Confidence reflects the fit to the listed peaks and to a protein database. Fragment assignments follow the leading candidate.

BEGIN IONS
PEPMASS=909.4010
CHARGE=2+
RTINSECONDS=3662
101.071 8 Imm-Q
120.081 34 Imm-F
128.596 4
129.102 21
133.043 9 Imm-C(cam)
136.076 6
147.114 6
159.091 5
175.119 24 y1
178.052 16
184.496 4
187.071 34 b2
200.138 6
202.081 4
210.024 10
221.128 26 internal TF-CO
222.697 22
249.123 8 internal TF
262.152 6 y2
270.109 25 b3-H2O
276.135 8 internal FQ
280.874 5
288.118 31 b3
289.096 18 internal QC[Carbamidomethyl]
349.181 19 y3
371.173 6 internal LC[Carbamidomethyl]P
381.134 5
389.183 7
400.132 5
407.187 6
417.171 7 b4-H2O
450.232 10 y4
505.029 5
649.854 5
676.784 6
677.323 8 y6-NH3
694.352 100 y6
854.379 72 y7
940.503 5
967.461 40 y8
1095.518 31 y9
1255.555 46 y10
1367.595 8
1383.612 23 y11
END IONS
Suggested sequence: GETFQC[Carbamidomethyl]QLC[Carbamidomethyl]PFTSSR
Probability correct: 99%
PTMs: carbamidomethylation on C6 and carbamidomethylation on C9 | Chemical formula: C76H116N22O26S2 | Calculated monoisotopic mass: 1816.7873 Da | Observed mass: 1816.787 Da | Order taken from the database: G1-E2, P10-F11

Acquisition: Sample source (organism): Homo sapiens. Conditions of this sample: material: colon tissue; method: LC-MS/MS, Q Exactive HF. The proteins had been digested by trypsin. Peptide fragmentation: HCD.